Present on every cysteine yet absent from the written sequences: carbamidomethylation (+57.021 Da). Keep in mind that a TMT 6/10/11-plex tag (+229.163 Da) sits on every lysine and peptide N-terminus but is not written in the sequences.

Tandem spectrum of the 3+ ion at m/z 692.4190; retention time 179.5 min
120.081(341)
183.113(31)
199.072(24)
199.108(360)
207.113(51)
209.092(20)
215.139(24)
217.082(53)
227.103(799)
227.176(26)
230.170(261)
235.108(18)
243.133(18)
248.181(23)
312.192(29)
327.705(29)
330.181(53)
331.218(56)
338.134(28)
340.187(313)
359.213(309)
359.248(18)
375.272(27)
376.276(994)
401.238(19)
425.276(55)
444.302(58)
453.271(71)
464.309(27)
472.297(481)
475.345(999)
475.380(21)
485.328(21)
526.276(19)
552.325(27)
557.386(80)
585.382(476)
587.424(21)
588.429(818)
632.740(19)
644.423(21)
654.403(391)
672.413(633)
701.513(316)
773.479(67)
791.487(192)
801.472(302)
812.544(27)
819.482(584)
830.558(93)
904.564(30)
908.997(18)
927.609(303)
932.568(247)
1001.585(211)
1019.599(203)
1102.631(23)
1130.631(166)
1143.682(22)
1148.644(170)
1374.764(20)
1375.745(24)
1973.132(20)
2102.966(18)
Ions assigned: 376.276 -> y_1 +K; 475.345 -> y_2 +V; 588.429 -> y_3 +L; 701.513 -> y_4 +I; 830.558 -> y_5 +E; 927.609 -> y_6 +P; 464.309 -> y_6++; 1143.682 -> y_8 +SE; 359.213 -> b_1 +E; 472.297 -> b_2 +L; 585.382 -> b_3 +I; 672.413 -> b_4 +S; 819.482 -> b_5 +F; 932.568 -> b_6 +L; 1019.599 -> b_7 +S; 1148.644 -> b_8 +E; 359.248 -> y_1-NH3; 812.544 -> y_5-H2O; 654.403 -> b_4-H2O; 801.472 -> b_5-H2O; 1001.585 -> b_7-H2O; 1130.631 -> b_8-H2O; 331.218 -> a_1; 444.302 -> a_2; 557.386 -> a_3; 644.423 -> a_4; 791.487 -> a_5; 199.072 -> internal SE-H2O; 199.108 -> internal EP-CO; 207.113 -> internal SF-CO; 209.092 -> internal EP-H2O; 215.139 -> internal EI-CO; 217.082 -> internal SE; 227.103 -> internal EP; 227.176 -> internal LI; 235.108 -> internal SF; 243.133 -> internal EI; 340.187 -> internal PEI; 453.271 -> internal PEIL; 120.081 -> Imm-F; 230.170 -> whole tag
Hits:
#1 ELISFLSEPEILVK: 99%
Mods: only the fixed ones
Monoisotopic mass: 2074.2331 Da
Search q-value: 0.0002
Organism: Homo sapiens
Precursor neutral mass: 2074.235 Da
Residues whose order the peaks leave open: none

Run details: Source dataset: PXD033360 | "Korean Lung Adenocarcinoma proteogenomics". The origin of the sample is Homo sapiens. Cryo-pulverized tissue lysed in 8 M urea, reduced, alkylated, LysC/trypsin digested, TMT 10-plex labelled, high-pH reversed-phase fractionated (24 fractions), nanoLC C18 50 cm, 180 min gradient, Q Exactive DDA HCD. Recorded for this sample: material: lung tissue; clinical group: never-smoker lung adenocarcinoma without EGFR or ALK alteration; extract: tryptic peptides, high-pH reversed-phase fraction, global proteome; fraction: 10. The proteins were cleaved with trypsin. These are HCD spectra acquired on Q Exactive.